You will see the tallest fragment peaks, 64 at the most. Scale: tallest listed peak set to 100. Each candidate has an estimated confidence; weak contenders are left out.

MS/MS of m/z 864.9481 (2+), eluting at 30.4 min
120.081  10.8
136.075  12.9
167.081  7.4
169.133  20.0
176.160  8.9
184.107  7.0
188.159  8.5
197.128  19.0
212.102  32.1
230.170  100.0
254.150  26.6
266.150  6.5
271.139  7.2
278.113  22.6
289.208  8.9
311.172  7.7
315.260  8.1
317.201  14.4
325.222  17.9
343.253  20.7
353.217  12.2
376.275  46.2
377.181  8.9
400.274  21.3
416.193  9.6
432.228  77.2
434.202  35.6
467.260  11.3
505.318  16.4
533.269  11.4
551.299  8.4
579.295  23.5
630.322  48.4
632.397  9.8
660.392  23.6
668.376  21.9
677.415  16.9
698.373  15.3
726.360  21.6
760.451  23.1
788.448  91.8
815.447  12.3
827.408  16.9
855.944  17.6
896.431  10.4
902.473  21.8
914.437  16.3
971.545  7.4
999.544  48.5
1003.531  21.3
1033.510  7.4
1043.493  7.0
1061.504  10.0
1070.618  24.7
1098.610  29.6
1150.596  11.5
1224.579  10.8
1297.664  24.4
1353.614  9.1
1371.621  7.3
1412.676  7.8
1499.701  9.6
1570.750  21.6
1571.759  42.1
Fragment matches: y(1) +K[TMT6plex] at 376.275; y(2) +E at 505.318; y(3) +Y at 668.376; y(4) +F at 815.447; y(5) +S at 902.473; y(6) +T at 1003.531; y(7) +F at 1150.596; y(8) +F at 1297.664; y(9) +D at 1412.676; b(1) +[TMT6plex]-S at 317.201; b(2) +D at 432.228; b(3) +F at 579.295; b(4) +F at 726.360; b(5) +T at 827.408; b(6) +S at 914.437; b(7) +F at 1061.504; b(8) +Y at 1224.579; b(9) +E at 1353.614; b(6)-H2O at 896.431; b(7)-H2O at 1043.493; a(1) at 289.208; a(3) at 551.299; a(4) at 698.373; a(7) at 1033.510; p-H2O++ at 855.944; imm F at 120.081; imm Y at 136.075; tag ion at 230.170
Peptide candidates: {"[TMT6plex]-SDFFTSFYEK[TMT6plex]": "99%"}
Mods: a TMT 6/10/11-plex tag on the N-terminus and a TMT 6/10/11-plex tag on K10; Theoretical neutral mass: 1727.8812 Da; Intensity explained: 44%; Neutral mass: 1727.882 Da; Order taken from the database: none

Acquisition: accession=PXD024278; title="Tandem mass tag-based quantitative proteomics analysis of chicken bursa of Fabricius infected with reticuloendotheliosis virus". The analysed material came from Gallus gallus. The sample: strain: specific-pathogen-free chicken; material: bursa of Fabricius; fraction: 5. Digest: trypsin. The measurements used Q Exactive Plus as the mass spectrometer and HCD for fragmentation.